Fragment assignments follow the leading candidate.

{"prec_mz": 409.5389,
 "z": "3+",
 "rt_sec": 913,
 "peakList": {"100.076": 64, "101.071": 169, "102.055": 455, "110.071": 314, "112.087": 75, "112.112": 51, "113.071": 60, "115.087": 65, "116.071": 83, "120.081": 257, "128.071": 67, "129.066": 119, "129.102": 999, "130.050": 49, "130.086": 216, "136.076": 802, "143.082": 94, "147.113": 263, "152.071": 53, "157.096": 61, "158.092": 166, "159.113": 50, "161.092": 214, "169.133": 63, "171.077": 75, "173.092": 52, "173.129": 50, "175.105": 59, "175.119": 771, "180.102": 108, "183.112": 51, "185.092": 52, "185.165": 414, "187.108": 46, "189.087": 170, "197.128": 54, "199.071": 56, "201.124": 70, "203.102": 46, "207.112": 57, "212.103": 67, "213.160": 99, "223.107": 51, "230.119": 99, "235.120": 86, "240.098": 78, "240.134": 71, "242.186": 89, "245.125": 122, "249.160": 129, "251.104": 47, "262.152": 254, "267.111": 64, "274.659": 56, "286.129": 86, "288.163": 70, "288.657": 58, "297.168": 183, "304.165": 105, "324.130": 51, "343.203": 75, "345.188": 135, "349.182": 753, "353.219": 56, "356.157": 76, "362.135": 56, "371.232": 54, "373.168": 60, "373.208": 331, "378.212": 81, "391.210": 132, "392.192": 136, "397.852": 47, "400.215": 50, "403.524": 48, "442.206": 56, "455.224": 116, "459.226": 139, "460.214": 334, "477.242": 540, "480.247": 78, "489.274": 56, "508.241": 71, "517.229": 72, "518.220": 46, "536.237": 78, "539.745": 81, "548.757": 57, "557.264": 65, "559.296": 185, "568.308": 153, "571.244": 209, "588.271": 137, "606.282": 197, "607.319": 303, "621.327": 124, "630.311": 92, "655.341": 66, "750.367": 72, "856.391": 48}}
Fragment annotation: y1 +R = 175.119 | y2 +S = 262.152 | y3 +S = 349.182 | y4 +Q = 477.242 | y5 +E = 606.282 | y7 +SY = 856.391 | y9^2 +KE = 557.264 | b2 +LK = 242.186 | b3 +E = 371.232 | b5 +SY = 621.327 | b6 +E = 750.367 | y1-17 = 158.092 | y2-17 = 245.125 | y4-18 = 459.226 | y4-17 = 460.214 | y4-18^2 = 230.119 | y5-18 = 588.271 | b3-18 = 353.219 | int KESY = 508.241 | imm(Q) = 101.071 | imm(E) = 102.055 | imm(R-17) = 112.087 | imm(Y) = 136.076
Match: LKESYEQSSR (0.99)
Modified residues: none | Formula: C51H83N15O20 | Precursor mass error: +0.8 ppm | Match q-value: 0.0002 | Precursor neutral mass: 1225.595 Da | Residues the ladder does not order: S4-Y5

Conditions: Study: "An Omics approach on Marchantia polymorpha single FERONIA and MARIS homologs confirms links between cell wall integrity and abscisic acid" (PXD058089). Biological source: Marchantia polymorpha. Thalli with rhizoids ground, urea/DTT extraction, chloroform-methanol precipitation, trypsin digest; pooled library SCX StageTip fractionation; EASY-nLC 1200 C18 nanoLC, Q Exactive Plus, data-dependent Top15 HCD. Sample conditions: run type: fraction series; material: thallus with rhizoids; pooled conditions: Tak-1, Tak-2, Mpfer-1, Mpmri-1; extract: strong cation exchange fractionation; fraction: SCX fraction 8. Proteolysis was carried out with trypsin. The instrument was Q Exactive Plus, and the fragmentation method was HCD.